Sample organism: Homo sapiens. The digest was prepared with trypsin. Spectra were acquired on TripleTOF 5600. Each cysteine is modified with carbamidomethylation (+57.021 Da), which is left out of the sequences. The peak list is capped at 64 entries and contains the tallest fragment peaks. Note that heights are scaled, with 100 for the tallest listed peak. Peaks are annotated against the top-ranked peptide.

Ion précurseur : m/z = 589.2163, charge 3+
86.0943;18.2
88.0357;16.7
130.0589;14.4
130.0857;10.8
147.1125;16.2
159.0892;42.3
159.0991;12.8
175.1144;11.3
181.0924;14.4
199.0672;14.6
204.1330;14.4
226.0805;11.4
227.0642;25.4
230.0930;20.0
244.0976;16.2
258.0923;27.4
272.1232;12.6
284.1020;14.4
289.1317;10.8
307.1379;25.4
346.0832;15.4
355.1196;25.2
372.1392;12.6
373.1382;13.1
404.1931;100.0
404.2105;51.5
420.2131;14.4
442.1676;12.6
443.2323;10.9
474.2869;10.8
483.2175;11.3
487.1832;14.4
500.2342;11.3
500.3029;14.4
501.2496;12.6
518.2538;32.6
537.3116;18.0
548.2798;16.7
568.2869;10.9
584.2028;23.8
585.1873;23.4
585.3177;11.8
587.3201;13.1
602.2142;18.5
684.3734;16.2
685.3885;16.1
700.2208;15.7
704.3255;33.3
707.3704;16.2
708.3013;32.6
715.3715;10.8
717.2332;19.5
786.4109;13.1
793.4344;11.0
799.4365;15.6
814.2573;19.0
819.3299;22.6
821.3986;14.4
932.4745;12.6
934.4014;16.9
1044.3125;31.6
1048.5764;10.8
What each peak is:
| m/z | ion |
|---|---|
| 130.0857 | y1-NH3 |
| 147.1125 | y1 |
| 159.0892 | imm W |
| 226.0805 | b2-H2O |
| 227.0642 | b2-NH3 |
| 244.0976 | b2 |
| 258.0923 | int. PC |
| 289.1317 | y2-H2O |
| 307.1379 | y2 |
| 355.1196 | b3-H2O |
| 373.1382 | b3 |
| 404.1931 | y3 |
| 487.1832 | b4 |
| 500.2342 | y4-H2O |
| 584.2028 | b5-H2O |
| 585.1873 | b5-NH3 |
| 602.2142 | b5 |
| 704.3255 | y5 |
| 717.2332 | b6 |
| 814.2573 | b7-H2O |
| 819.3299 | y6 |
| 1044.3125 | b9-H2O |
Possible identities:
1. QDENDDDDDWNPCK, near certain
PTMs: only the fixed ones; Molecular formula: C69H96N20O33S; Calculated mass: 1764.6169 Da; Cleavages seen: 10 of 13; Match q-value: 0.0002; Species: Homo sapiens